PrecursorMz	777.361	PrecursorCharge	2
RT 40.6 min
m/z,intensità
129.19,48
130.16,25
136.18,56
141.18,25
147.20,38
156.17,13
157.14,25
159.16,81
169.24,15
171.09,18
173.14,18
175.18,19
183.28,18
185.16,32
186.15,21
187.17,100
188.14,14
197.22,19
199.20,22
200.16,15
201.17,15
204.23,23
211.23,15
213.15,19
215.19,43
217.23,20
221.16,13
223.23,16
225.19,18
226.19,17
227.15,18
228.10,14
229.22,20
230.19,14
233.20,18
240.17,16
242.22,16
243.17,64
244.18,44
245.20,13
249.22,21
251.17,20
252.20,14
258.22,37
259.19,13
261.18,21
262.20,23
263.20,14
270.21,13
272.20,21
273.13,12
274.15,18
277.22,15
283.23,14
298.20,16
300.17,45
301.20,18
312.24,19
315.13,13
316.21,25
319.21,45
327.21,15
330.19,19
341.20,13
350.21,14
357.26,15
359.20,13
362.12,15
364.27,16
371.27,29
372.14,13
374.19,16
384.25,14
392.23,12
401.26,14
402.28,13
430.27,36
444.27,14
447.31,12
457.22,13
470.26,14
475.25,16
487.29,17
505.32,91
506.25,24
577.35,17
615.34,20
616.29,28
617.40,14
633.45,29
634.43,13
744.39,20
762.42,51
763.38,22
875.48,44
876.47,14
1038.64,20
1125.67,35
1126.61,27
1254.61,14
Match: GELESYIEQWGDK, probability 99%
Calculated monoisotopic mass: 1552.7046 Da
Intensity explained: 36%
Bond coverage: 11 of 12
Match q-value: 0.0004
From protein: Polypeptide N-acetylgalactosaminyltransferase (411799, A0A7M7R7N1)
Position in protein: 181-193
Measured neutral mass: 1552.707 Da
Identified fragments: 187.17 is b2+, 505.32 is y4+, 136.18 is Imm-Y, 762.42 is y6+, 129.19 is y1-H2O+, 300.17 is b3+, 319.21 is y3+, 875.48 is y7+, 147.20 is y1+, 1125.67 is y9+, 633.45 is y5+, 1126.61 is y9+ isotope, 506.25 is y4+ isotope, 262.20 is y2+, 763.38 is y6+ isotope, 272.20 is a3+, 744.39 is y6-H2O+, 615.34 is y5-H2O+, 1038.64 is y8+, 487.29 is y4-H2O+, 1254.61 is y10+, 401.26 is a4+, 876.47 is y7+ isotope, 634.43 is y5+ isotope

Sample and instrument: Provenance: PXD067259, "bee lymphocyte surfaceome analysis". Species: Apis mellifera. Enzyme: trypsin. Spectra were recorded on Orbitrap Exploris 240 using HCD fragmentation. Expect fragment mass errors of up to 0.5 m/z.